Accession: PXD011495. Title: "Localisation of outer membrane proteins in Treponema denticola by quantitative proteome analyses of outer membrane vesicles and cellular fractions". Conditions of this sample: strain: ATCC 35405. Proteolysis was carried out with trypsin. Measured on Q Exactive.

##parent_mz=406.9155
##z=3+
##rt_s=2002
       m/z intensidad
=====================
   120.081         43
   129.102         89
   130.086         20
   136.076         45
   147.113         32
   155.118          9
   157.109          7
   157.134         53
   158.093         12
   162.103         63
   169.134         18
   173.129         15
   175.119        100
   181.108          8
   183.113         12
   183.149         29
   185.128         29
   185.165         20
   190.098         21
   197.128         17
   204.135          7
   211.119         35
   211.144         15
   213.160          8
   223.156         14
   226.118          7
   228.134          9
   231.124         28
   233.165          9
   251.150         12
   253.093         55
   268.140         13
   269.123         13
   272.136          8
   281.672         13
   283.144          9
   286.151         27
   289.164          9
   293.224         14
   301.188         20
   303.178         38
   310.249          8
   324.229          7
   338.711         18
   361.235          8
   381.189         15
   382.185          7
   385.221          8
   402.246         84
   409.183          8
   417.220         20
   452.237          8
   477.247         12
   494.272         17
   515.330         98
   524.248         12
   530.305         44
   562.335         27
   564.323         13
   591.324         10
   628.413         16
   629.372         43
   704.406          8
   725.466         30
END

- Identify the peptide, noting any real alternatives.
  IKHDPLLVQR [secure, 99%]

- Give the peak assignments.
  y1-H2O at 157.11; y1-NH3 at 158.09; y1 at 175.12; y2-NH3 at 286.15; y2 at 303.18; PLL internal at 324.23; b3-H2O at 361.24; KHD internal at 381.19; y3-NH3 at 385.22; y3 at 402.25; b4-NH3 at 477.25; b4 at 494.27; y4 at 515.33; b5 at 591.32; y5 at 628.41; b6 at 704.41; y6 at 725.47

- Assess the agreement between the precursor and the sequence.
  The calculated m/z is 406.9154, so the error is +0.2 ppm.

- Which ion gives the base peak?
  The peak at m/z 175.119 is assigned to y1, which represents the last residue (R), charge 1+.

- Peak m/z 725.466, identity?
  m/z 725.466 is identified as y6, representing the last 6 residues (PLLVQR), charge 1+.